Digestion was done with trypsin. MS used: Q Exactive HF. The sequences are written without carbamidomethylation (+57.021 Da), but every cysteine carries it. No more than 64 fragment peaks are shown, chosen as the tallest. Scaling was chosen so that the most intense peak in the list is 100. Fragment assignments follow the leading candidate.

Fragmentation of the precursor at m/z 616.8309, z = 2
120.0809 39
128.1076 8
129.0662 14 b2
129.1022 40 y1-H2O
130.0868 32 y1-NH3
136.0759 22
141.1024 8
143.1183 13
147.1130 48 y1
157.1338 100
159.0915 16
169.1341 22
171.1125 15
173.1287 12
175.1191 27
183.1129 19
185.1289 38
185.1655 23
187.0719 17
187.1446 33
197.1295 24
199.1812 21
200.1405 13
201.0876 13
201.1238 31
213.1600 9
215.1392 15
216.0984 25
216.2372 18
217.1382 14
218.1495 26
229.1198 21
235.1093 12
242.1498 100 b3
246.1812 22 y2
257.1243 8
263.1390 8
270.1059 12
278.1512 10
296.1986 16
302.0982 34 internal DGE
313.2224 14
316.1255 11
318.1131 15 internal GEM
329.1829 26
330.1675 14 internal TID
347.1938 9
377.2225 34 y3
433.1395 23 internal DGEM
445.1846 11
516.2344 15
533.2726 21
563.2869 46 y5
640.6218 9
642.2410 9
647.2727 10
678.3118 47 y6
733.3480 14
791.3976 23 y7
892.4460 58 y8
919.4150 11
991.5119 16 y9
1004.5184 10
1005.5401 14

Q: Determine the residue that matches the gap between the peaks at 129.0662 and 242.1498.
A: Gap of 113.0836 observed, consistent with residue mass 113.0841 for leucine or isoleucine (L/I).

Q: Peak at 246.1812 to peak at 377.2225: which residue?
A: Gap: 131.0413 | Match: methionine (M) | Residue mass: 131.0405

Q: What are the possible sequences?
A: AGLVTIDGEMVK
How sure: 99%
Runners-up: none found

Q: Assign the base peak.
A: The peak at m/z 242.1498 is assigned to b3, which represents the first 3 residues (AGL), charge 1+.

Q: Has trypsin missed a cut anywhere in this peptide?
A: No missed cleavages.

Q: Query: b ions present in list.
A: b2 and b3.

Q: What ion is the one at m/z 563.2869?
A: Peak at m/z 563.2869, assigned y5: the last 5 residues (GEMVK), charge 1+.